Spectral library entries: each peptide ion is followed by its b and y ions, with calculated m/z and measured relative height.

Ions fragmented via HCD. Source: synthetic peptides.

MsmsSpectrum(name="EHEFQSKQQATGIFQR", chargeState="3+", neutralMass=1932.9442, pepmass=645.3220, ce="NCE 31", mz=[175.119, 267.109, 303.178, 396.151, 443.706, 450.246, 524.780, 543.220, 563.330, 571.765, 588.828, 607.283, 620.352, 632.344, 671.278, 696.373, 721.399, 758.310, 769.907, 792.436, 834.429, 886.405, 902.958, 920.495, 1014.464, 1048.553, 1142.522, 1176.648, 1263.680], intensity=[290, 770, 119, 391, 37, 307, 24, 94, 74, 36, 137, 61, 655, 169, 103, 100, 1000, 81, 288, 844, 319, 55, 22, 558, 59, 357, 31, 35, 100], annotation=["y1", "b2", "y2", "b3", "b7^2+", "y3", "y9^2+", "b4", "y4", "b9^2+", "y10^2+", "b10^2+", "y5", "y11^2+", "b5", "y12^2+", "y6", "b6", "y13^2+", "y7", "y14^2+", "b7", "y15^2+", "y8", "b8", "y9", "b9", "y10", "y11"])

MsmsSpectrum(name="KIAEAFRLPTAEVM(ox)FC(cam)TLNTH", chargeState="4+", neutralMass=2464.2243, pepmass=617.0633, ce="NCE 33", mz=[156.077, 242.186, 257.124, 293.153, 313.223, 371.167, 373.169, 408.740, 442.266, 443.250, 446.703, 465.282, 476.273, 484.251, 513.303, 513.808, 520.220, 525.285, 564.332, 585.299, 599.851, 664.372, 713.906, 745.330, 787.424, 816.473, 860.958, 892.398, 929.557, 1039.434, 1198.694, 1327.737], intensity=[547, 67, 185, 13, 19, 209, 47, 9, 17, 15, 21, 22, 10, 153, 22, 19, 32, 18, 88, 310, 245, 1000, 505, 204, 191, 25, 28, 176, 25, 26, 11, 34], annotation=["y1", "b2", "y2", "y5^2+", "b3", "y3", "y6^2+", "b7^2+", "b4", "b12^3+", "y7^2+", "b8^2+", "b13^3+", "y4", "b5", "b9^2+", "y8^2+", "b14^3+", "b10^2+", "y5", "b11^2+", "b12^2+", "b13^2+", "y6", "b14^2+", "b7", "b15^2+", "y7", "b8", "y8", "b11", "b12"])

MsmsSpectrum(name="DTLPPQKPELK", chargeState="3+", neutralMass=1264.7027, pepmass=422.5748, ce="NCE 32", mz=[147.113, 217.082, 243.650, 260.197, 420.253, 468.779, 486.292, 614.387, 742.446, 839.499, 936.551], intensity=[204, 232, 14, 292, 556, 1000, 350, 147, 75, 515, 44], annotation=["y1", "b2", "y4^2+", "y2", "y7^2+", "y8^2+", "y4", "y5", "y6", "y7", "y8"])

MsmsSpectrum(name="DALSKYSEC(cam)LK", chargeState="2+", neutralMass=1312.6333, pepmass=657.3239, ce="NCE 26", mz=[147.113, 187.071, 260.197, 300.155, 387.187, 420.228, 464.234, 507.750, 515.282, 527.729, 549.270, 564.292, 599.810, 636.302, 678.346, 765.378, 799.365, 894.420, 927.460, 1014.492, 1054.451, 1127.577, 1167.535], intensity=[231, 341, 108, 356, 292, 206, 110, 588, 61, 23, 80, 706, 644, 400, 164, 39, 1000, 93, 432, 842, 101, 89, 102], annotation=["y1", "b2", "y2", "b3", "b4", "y3", "y7^2+", "y8^2+", "b5", "b9^2+", "y4", "y9^2+", "y10^2+", "y5", "b6", "b7", "y6", "b8", "y7", "y8", "b9", "y9", "b10"])

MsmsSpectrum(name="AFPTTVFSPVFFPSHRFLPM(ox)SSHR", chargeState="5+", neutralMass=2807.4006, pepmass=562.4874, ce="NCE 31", mz=[175.119, 200.109, 219.113, 312.178, 316.166, 365.669, 417.213, 428.552, 457.563, 486.242, 489.914, 538.937, 573.795, 587.960, 617.329, 620.982, 642.325, 653.333, 682.344, 685.841, 730.330, 734.367, 764.390, 764.398, 807.902, 851.430, 881.436, 930.970, 979.496, 1023.012, 1096.547], intensity=[84, 7, 192, 19, 30, 81, 30, 12, 21, 97, 538, 237, 24, 138, 70, 83, 69, 274, 57, 86, 67, 1000, 26, 26, 245, 12, 361, 63, 51, 14, 13], annotation=["y1", "y3^2+", "b2", "y2", "b3", "y6^2+", "b4", "y10^3+", "y11^3+", "y4", "y12^3+", "y13^3+", "y9^2+", "y14^3+", "b6", "y15^3+", "y10^2+", "y16^3+", "y17^3+", "y11^2+", "y6", "y12^2+", "y19^3+", "b7", "y13^2+", "b8", "y14^2+", "y15^2+", "y16^2+", "y17^2+", "y18^2+"])

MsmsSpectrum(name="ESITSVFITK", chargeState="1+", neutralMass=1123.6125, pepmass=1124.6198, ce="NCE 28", mz=[248.160, 361.245, 431.214, 508.313, 518.246, 607.381, 617.314, 694.413, 764.383, 795.461, 877.467, 978.514, 995.577], intensity=[138, 260, 138, 1000, 205, 201, 310, 242, 405, 233, 90, 109, 71], annotation=["y2", "y3", "b4", "y4", "b5", "y5", "b6", "y6", "b7", "y7", "b8", "b9", "y9"])

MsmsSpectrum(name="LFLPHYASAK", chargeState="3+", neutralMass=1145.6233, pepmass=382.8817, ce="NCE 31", mz=[147.113, 218.150, 261.160, 305.182, 338.674, 376.219, 387.201, 443.743, 517.277, 539.282, 676.341, 773.394], intensity=[141, 47, 141, 69, 657, 129, 1000, 95, 24, 403, 265, 524], annotation=["y1", "y2", "b2", "y3", "y6^2+", "y4", "y7^2+", "y8^2+", "y9^2+", "y5", "y6", "y7"])

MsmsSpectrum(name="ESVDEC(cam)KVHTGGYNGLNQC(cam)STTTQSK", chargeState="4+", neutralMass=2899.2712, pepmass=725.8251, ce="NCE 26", mz=[147.113, 217.082, 234.145, 333.177, 362.203, 431.177, 456.708, 463.251, 520.737, 526.228, 542.740, 545.235, 564.299, 577.759, 593.264, 620.944, 650.285, 651.962, 663.630, 665.346, 731.817, 752.378, 788.838, 801.365, 817.349, 873.891, 912.409, 930.913, 947.414, 994.942, 1040.468, 1154.511], intensity=[66, 39, 193, 21, 75, 46, 121, 209, 142, 30, 57, 40, 315, 171, 24, 50, 57, 57, 142, 408, 112, 1000, 63, 39, 500, 324, 688, 211, 35, 86, 147, 96], annotation=["y1", "b2", "y2", "y6^2+", "y3", "b4", "y8^2+", "y4", "y9^2+", "b14^3+", "b9^2+", "b15^3+", "y5", "y10^2+", "b10^2+", "b17^3+", "b12^2+", "y18^3+", "b18^3+", "y6", "b13^2+", "y7", "b14^2+", "y14^2+", "b15^2+", "b16^2+", "y8", "b17^2+", "b8", "b18^2+", "y9", "y10"])

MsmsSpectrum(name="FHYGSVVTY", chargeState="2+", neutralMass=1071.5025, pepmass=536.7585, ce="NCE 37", mz=[182.081, 283.129, 285.135, 448.198, 505.219, 592.251, 691.320, 790.388, 891.436], intensity=[1000, 504, 820, 274, 88, 176, 270, 107, 21], annotation=["y1", "y2", "b2", "b3", "b4", "b5", "b6", "b7", "b8"])

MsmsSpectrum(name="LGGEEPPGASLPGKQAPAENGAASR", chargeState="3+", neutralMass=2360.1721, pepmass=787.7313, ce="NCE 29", mz=[171.113, 175.119, 228.134, 262.151, 357.177, 404.225, 436.715, 461.247, 472.233, 486.219, 575.290, 583.272, 600.310, 628.821, 677.347, 680.325, 704.332, 733.889, 745.386, 775.369, 777.405, 808.384, 812.924, 841.434, 872.422, 889.961, 895.416, 938.487, 943.459, 1003.008, 1008.500, 1067.530, 1071.518, 1096.041, 1124.551, 1256.634, 1353.687, 1553.803], intensity=[53, 27, 90, 9, 102, 6, 98, 22, 16, 98, 44, 29, 13, 11, 198, 14, 33, 26, 22, 27, 39, 29, 19, 48, 332, 266, 26, 1000, 99, 47, 33, 11, 54, 19, 43, 14, 132, 11], annotation=["b2", "y1", "b3", "y2", "b4", "y4", "y9^2+", "y5", "y10^2+", "b5", "y6", "b6", "y12^2+", "y13^2+", "y14^2+", "b7", "y7", "y15^2+", "b16^2+", "y8", "y16^2+", "b9", "y17^2+", "y18^2+", "y9", "y19^2+", "b10", "y20^2+", "y10", "y21^2+", "b11", "y22^2+", "y11", "y23^2+", "y24^2+", "y13", "y14", "y16"])

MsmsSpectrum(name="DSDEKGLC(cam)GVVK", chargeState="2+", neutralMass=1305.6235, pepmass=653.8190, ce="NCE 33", mz=[147.113, 203.066, 246.181, 318.093, 402.271, 430.755, 495.276, 596.306, 732.407, 860.502, 962.388, 1160.525], intensity=[1000, 213, 446, 298, 164, 212, 234, 332, 929, 319, 293, 194], annotation=["y1", "b2", "y2", "b3", "y4", "y8^2+", "y9^2+", "y11^2+", "y7", "y8", "b9", "b11"])

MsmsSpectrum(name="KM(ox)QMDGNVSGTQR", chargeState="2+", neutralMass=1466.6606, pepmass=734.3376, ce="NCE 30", mz=[175.119, 276.138, 303.178, 461.247, 548.279, 647.347, 650.264, 670.290, 818.411, 920.396, 933.438, 1007.428, 1064.479, 1192.537, 1339.573], intensity=[150, 272, 59, 166, 498, 170, 214, 322, 1000, 49, 684, 46, 674, 859, 252], annotation=["y1", "b2", "y2", "y4", "y5", "y6", "b5", "y12^2+", "y8", "b8", "y9", "b9", "y10", "y11", "y12"])